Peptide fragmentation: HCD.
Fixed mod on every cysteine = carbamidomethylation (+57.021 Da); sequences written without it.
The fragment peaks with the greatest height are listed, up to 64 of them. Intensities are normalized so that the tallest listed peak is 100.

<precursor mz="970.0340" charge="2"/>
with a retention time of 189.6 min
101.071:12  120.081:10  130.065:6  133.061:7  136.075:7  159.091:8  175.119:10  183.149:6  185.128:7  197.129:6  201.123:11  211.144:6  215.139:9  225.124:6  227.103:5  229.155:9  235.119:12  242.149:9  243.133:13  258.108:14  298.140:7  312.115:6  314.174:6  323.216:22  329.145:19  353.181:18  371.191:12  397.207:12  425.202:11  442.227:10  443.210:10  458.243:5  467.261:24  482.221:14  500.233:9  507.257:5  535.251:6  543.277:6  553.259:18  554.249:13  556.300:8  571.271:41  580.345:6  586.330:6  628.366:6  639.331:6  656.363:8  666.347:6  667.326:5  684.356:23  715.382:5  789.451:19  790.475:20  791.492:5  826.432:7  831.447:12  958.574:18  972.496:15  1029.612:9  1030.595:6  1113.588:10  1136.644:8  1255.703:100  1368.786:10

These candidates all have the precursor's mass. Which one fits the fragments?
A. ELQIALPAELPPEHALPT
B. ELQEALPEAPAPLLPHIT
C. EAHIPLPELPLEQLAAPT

Option B, ELQEALPEAPAPLLPHIT. b and y ion matches: 2 for A, 12 for B and 0 for C.

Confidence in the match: 99%
Fragment annotation:
467.261  y4
580.345  y5
790.475  y7
958.574  y9
1029.612  y10
1255.703  y12
1368.786  y13
243.133  b2
371.191  b3
500.233  b4
571.271  b5
684.356  b6
225.124  b2-H2O
353.181  b3-H2O
482.221  b4-H2O
553.259  b5-H2O
554.249  b5-NH3
666.347  b6-H2O
667.326  b6-NH3
215.139  a2
543.277  a5
656.363  a6
183.149  LP-CO internal
185.128  AL internal
211.144  LP internal
227.103  PE internal
235.119  PH internal
242.149  LQ internal
258.108  QE internal
298.140  PEA internal
329.145  QEA internal
442.227  LQEA internal
101.071  immonium Q